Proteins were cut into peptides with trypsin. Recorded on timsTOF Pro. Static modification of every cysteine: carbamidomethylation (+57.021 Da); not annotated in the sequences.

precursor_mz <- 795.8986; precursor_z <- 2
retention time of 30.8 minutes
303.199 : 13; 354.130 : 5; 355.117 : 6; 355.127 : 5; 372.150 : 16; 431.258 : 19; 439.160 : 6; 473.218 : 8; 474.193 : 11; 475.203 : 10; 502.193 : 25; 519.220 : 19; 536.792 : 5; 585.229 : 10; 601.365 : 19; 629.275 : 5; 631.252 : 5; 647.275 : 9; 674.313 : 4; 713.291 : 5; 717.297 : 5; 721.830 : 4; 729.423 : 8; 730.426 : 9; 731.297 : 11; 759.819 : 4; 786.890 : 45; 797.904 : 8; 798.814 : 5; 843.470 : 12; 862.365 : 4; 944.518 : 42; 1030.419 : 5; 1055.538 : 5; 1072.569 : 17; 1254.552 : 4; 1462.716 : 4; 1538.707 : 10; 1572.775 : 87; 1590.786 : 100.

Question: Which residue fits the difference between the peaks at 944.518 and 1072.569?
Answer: The step is 128.051; glutamine (Q) has residue mass 128.059 and matches it.

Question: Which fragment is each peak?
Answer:
m/z 303.199: y(3) +GVK
m/z 431.258: y(4) +Q
m/z 601.365: y(6) +GI
m/z 729.423: y(7) +Q
m/z 843.470: y(8) +N
m/z 944.518: y(9) +T
m/z 1072.569: y(10) +Q
m/z 536.792: y(10)^2
m/z 1462.716: y(13) +ENF
m/z 372.150: b(3) +QEN
m/z 519.220: b(4) +F
m/z 647.275: b(5) +Q
m/z 862.365: b(7) +TN
m/z 1055.538: y(10)-NH3
m/z 355.127: b(3)-NH3
m/z 502.193: b(4)-NH3
m/z 629.275: b(5)-H2O
m/z 731.297: b(6)-NH3
m/z 1030.419: b(9)-NH3
m/z 786.890: precursor-H2O^2
m/z 1590.786: precursor

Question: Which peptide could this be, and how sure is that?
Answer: QENFQTNQGIQGVK, probability 0.99

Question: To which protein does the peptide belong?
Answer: Protein BatD (Fjoh_0718, A5FM10), residues 467 to 480.